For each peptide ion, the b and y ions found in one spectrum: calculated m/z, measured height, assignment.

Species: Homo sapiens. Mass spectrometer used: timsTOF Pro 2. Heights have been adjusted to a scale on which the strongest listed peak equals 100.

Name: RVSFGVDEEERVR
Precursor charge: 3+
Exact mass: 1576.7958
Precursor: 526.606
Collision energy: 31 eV
409.212[100%] <y(6)(2+)>, 381.201[72%] <b(7)(2+)>, 256.177[64%] <b(2)>, 652.815[48%] <b(11)(2+)>, 761.394[48%] <b(7)>,
711.355[45%] <y(12)(2+)>, 430.288[40%] <y(3)>, 344.690[39%] <y(5)(2+)>, 547.299[36%] <b(5)>, 343.209[34%] <b(3)>,
1148.522[33%] <b(10)>, 544.770[31%] <y(9)(2+)>, 1019.479[28%] <b(9)>, 618.304[26%] <y(10)(2+)>, 817.416[26%] <y(6)>,
490.277[25%] <b(4)>, 932.443[23%] <y(7)>, 661.820[22%] <y(11)(2+)>, 646.367[18%] <b(6)>, 466.725[15%] <y(7)(2+)>,
890.437[12%] <b(8)>
$$$$

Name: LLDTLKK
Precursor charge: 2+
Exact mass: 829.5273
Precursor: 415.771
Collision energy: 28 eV
604.366[100%] <y(5)>, 717.451[85%] <y(6)>, 275.208[31%] <y(2)>, 489.340[27%] <y(4)>, 388.292[25%] <y(3)>,
227.175[17%] <b(2)>, 342.202[11%] <b(3)>, 443.250[11%] <b(4)>
$$$$

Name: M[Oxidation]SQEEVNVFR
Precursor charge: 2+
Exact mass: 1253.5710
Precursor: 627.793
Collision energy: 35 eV
535.299[100%] <y(4)>, 892.452[55%] <y(7)>, 763.410[50%] <y(6)>, 634.367[43%] <y(5)>, 1020.511[42%] <y(8)>,
363.133[40%] <b(3)>, 1107.543[39%] <y(9)>, 720.287[33%] <b(6)>, 235.075[32%] <b(2)>, 421.256[29%] <y(3)>,
621.218[23%] <b(5)>, 322.187[21%] <y(2)>, 492.176[21%] <b(4)>, 933.398[16%] <b(8)>
$$$$

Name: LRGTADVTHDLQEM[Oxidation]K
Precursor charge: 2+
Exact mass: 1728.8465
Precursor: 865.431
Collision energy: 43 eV
614.326[100%] <b(6)>, 1302.599[91%] <y(11)>, 664.333[89%] <y(5)>, 951.501[88%] <b(9)>, 1066.528[88%] <b(10)>,
551.249[86%] <y(4)>, 713.394[83%] <b(7)>, 779.360[69%] <y(6)>, 1436.713[42%] <b(13)>, 1179.612[39%] <b(11)>,
1017.467[34%] <y(8)>
$$$$

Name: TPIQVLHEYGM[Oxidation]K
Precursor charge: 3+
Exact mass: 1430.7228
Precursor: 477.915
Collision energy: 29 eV
514.233[100%] <y(4)>, 617.318[100%] <y(10)(2+)>, 390.671[92%] <y(6)(2+)>, 643.276[90%] <y(5)>, 665.845[90%] <y(11)(2+)>,
893.419[70%] <y(7)>, 440.250[61%] <b(4)>, 780.334[61%] <y(6)>, 652.403[39%] <b(6)>, 992.487[33%] <y(8)>
$$$$

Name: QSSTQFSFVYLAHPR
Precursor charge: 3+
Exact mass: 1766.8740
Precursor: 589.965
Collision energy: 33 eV
756.415[100%] <y(6)>, 404.178[93%] <b(4)>, 409.231[91%] <y(3)>, 480.268[85%] <y(4)>, 272.172[82%] <y(2)>,
593.352[79%] <y(5)>, 679.305[75%] <b(6)>, 428.245[70%] <y(7)(2+)>, 913.405[66%] <b(8)>, 545.296[65%] <y(9)(2+)>,
1012.473[65%] <b(9)>, 820.415[61%] <y(14)(2+)>, 618.830[58%] <y(10)(2+)>, 1002.552[58%] <y(8)>, 1236.652[53%] <y(10)>,
855.484[52%] <y(7)>, 1089.584[35%] <y(9)>, 766.337[19%] <b(7)>
$$$$

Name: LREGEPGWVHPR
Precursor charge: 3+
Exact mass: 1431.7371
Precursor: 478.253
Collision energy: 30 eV
508.299[100%] <y(4)>, 409.231[70%] <y(3)>, 739.373[69%] <b(7)>, 272.172[55%] <y(2)>, 585.299[55%] <b(5)>,
463.230[54%] <b(8)(2+)>, 751.400[53%] <y(6)>, 1024.521[46%] <b(9)>, 694.378[43%] <y(5)>, 456.257[39%] <b(4)>,
270.192[37%] <b(2)>, 399.235[34%] <b(3)>, 848.453[29%] <y(7)>, 925.453[28%] <b(8)>, 424.730[24%] <y(7)(2+)>,
682.352[18%] <b(6)>, 1161.580[16%] <b(10)>
$$$$

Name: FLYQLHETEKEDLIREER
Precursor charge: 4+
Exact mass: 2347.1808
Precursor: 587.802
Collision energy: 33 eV
709.368[100%] <y(11)(2+)>, 408.240[81%] <y(6)(2+)>, 530.275[77%] <y(8)(2+)>, 930.500[77%] <y(7)>, 702.389[76%] <y(5)>,
773.889[74%] <y(12)(2+)>, 842.418[73%] <y(13)(2+)>, 898.961[71%] <y(14)(2+)>, 466.237[70%] <b(7)(2+)>, 594.323[69%] <y(9)(2+)>,
261.160[59%] <b(2)>, 658.844[59%] <y(10)(2+)>, 304.162[52%] <y(2)>, 802.425[51%] <b(6)>, 962.990[48%] <y(15)(2+)>
$$$$